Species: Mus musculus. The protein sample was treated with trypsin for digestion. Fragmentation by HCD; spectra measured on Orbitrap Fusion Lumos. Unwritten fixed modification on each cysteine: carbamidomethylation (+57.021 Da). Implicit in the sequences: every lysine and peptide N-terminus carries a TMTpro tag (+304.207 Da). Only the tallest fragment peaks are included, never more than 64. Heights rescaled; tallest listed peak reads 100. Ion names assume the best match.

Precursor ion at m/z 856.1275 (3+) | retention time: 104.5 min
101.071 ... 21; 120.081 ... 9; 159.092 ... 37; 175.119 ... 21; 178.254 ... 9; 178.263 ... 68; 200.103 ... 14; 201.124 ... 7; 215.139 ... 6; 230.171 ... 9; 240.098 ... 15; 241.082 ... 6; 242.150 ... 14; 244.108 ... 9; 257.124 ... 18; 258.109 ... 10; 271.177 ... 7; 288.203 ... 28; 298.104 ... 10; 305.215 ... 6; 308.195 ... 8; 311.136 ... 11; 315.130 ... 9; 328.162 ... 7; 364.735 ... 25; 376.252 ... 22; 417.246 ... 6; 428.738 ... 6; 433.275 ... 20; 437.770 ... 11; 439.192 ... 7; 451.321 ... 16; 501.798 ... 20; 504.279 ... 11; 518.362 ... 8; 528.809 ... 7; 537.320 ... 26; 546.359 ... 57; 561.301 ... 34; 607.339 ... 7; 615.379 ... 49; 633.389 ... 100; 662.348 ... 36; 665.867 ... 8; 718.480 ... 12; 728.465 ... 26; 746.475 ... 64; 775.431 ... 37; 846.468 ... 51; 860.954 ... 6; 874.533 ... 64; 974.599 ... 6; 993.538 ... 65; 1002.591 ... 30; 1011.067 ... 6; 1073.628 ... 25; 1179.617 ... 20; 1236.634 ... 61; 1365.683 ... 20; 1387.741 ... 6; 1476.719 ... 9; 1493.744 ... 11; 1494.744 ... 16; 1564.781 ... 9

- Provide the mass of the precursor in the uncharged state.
  It is 2565.361 Da, since (m/z − 1.00728) × 3 gives that value.

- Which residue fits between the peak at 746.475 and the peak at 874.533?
  Delta = 128.058; match: glutamine (Q) (residue mass 128.059).

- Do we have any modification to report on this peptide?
  No reportable modification.

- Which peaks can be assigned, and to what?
  imm. Q 101.071, imm. F 120.081, imm. W 159.092, y_1 175.119, int. QA 200.103, int. LS 201.124, int. LT 215.139, int. QE-H2O 240.098, int. LQ 242.150, int. GW 244.108, int. QQ 257.124, int. QE 258.109, y_2-NH3 271.177, y_2 288.203, whole tag 305.215, int. QEG 315.130, int. QQA 328.162, b_1 376.252, y_3 417.246, b_2 433.275, y_4 504.279, a_3 518.362, b_3 546.359, y_5 561.301, b_4-H2O 615.379, b_4 633.389, y_6 662.348, a_5 718.480, b_5-H2O 728.465, b_5 746.475, y_7 775.431, y_8 846.468, b_6 874.533, a_7 974.599, y_9 993.538, b_7 1002.591, b_8 1073.628, y_10 1179.617, y_11 1236.634, y_12 1365.683, b_11 1387.741, y_13-NH3 1476.719, y_13 1493.744, y_13+i 1494.744, y_14 1564.781

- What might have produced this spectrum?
  AGLSLQQAQEGWFALTGSELR (confidence 99%)

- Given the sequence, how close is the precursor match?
  Using the theoretical m/z of 856.1243, one obtains an error of +3.7 ppm.

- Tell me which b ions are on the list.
  b1, b2, b3, b4, b5, b6, b7, b8 and b11.